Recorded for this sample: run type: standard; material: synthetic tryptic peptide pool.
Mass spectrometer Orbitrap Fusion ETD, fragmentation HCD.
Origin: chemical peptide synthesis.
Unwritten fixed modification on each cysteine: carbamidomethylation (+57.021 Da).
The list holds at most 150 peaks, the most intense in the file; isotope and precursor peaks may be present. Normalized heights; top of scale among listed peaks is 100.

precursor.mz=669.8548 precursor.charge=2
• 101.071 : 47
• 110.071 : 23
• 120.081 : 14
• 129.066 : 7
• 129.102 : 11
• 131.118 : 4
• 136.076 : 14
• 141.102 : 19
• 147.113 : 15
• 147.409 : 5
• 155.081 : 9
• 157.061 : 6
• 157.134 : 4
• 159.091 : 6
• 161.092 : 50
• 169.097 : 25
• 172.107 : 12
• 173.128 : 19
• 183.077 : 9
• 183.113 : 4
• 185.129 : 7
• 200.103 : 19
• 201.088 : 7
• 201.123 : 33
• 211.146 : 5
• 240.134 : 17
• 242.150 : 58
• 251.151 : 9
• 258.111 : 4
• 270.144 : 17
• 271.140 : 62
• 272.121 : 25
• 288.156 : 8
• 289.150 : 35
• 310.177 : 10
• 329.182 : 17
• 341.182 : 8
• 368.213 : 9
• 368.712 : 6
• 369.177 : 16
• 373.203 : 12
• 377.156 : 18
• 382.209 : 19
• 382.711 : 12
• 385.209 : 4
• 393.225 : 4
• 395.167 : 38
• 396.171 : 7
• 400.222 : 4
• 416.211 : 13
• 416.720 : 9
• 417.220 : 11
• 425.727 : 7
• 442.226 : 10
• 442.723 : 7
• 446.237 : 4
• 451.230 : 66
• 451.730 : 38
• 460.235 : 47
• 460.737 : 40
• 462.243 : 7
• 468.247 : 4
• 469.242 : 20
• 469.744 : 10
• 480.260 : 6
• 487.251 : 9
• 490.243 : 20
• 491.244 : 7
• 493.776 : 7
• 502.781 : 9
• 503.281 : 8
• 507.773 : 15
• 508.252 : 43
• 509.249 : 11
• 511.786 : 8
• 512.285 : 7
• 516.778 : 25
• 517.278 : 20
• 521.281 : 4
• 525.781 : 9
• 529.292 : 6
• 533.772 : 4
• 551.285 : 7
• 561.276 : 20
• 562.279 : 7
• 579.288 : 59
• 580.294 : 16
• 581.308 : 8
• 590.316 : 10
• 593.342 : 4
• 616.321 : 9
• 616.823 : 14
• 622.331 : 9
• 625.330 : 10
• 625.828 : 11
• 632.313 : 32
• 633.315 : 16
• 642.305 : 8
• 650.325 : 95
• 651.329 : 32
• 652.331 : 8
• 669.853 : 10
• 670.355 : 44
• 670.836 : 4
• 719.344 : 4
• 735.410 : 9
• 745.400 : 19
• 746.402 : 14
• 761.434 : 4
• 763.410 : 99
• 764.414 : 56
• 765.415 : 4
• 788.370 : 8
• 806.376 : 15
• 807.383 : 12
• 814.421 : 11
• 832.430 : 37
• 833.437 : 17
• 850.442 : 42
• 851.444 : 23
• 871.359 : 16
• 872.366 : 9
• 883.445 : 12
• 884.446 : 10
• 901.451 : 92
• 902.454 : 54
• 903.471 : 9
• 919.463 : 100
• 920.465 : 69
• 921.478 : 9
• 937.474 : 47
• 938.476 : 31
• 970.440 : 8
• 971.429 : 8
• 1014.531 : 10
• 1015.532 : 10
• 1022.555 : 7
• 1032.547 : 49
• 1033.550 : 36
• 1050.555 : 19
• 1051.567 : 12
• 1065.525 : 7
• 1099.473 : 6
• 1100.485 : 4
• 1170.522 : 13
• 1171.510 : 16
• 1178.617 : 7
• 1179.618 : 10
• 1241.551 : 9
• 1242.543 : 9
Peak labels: 161.092 (y2) | 289.150 (y3) | 258.111 (b2) | 395.167 (b3) | 508.252 (b4) | 579.288 (b5) | 650.325 (b6) | 763.410 (b7) | 382.209 (b7++) | 850.442 (b8) | 425.727 (b8++) | 937.474 (b9) | 469.242 (b9++) | 1050.555 (b10) | 525.781 (b10++) | 1178.617 (b11) | 625.330 (b12++) | 271.140 (y3-H2O) | 272.121 (y3-NH3) | 385.209 (y4-NH3) | 377.156 (b3-H2O) | 490.243 (b4-H2O) | 561.276 (b5-H2O) | 632.313 (b6-H2O) | 745.400 (b7-H2O) | 373.203 (b7-H2O++) | 832.430 (b8-H2O) | 416.720 (b8-H2O++) | 919.463 (b9-H2O) | 460.235 (b9-H2O++) | 1032.547 (b10-H2O) | 516.778 (b10-H2O++) | 616.321 (b12-H2O++) | 616.823 (b12-NH3++) | 480.260 (a4) | 551.285 (a5) | 622.331 (a6) | 735.410 (a7) | 1022.555 (a10) | 669.853 (parent++) | 157.134 (int LA-CO) | 172.107 (int QA-CO) | 173.128 (int LS-CO) | 183.113 (int LS-H2O) | 185.129 (int LA) | 200.103 (int QA) | 201.123 (int LS) | 242.150 (int LQ) | 251.151 (int HL) | 270.144 (int LSS-H2O) | 288.156 (int LSS) | 329.182 (int SLQ) | 393.225 (int HLAA) | 400.222 (int SLQA) | 416.211 (int SSLQ) | 101.071 (imm(Q)) | 110.071 (imm(H)) | 382.711 (b7++ isotope) | 396.171 (b3 isotope) | 460.737 (b9-H2O++ isotope) | 469.744 (b9++ isotope) | 491.244 (b4-H2O isotope) | 509.249 (b4 isotope) | 517.278 (b10-H2O++ isotope) | 562.279 (b5-H2O isotope) | 580.294 (b5 isotope) | 625.828 (b12++ isotope) | 633.315 (b6-H2O isotope) | 651.329 (b6 isotope) | 652.331 (b6 2nd isotope) | 746.402 (b7-H2O isotope) | 764.414 (b7 isotope) | 765.415 (b7 2nd isotope) | 833.437 (b8-H2O isotope) | 851.444 (b8 isotope) | 920.465 (b9-H2O isotope) | 921.478 (b9-H2O 2nd isotope) | 938.476 (b9 isotope) | 1033.550 (b10-H2O isotope) | 1051.567 (b10 isotope) | 1179.618 (b11 isotope)
Top candidate: EQHLAALSSLQAA [99%]
PTMs: none; Molecular formula: C57H95N17O20; Explained intensity: 69%; Backbone bonds with an ion: 11 of 12; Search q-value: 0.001; Peptide ends: one end was not made by the enzyme